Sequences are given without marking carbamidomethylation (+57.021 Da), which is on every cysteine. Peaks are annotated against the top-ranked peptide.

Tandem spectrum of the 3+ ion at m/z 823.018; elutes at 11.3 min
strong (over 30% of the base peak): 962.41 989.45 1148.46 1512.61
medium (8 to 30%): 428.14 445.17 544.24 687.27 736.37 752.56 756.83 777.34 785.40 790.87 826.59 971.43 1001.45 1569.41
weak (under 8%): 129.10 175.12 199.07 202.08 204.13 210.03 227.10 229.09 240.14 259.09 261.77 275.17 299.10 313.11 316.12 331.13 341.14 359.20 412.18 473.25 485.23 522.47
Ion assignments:
204.13  y2
275.17  y3
989.45  y10
756.83  y14++
962.41  y18++
331.13  b3
445.17  b4
544.24  b5
129.10  y1-H2O
971.43  y10-H2O
199.07  b2-H2O
313.11  b3-H2O
428.14  b4-NH3
202.08  internal SN
227.10  internal PE
229.09  internal NN
259.09  internal EE
316.12  internal SNN
341.14  internal PEN
412.18  internal PENA
Suggested sequence: [+42.0106]-SSNNVPENAPEHCPGTNSEEAGK
Estimated probability: 0.90
Theoretical neutral mass: 2466.0354 Da | Source protein: Cytosolic Fe-S cluster assembly factor NBP35 (NBP35, A0A7S0VDQ3) | Precursor neutral mass: 2466.032 Da

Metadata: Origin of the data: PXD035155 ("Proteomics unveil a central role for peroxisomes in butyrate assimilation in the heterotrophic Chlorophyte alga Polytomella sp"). The analysed material came from Polytomella sp. SAG 198.80. Sample conditions: strain: SAG 198.80; material: cells; medium: HBP medium with butyrate (1 gC/L); time: exponential growth phase. Proteins were cut into peptides with trypsin. Instrument = Q Exactive HF.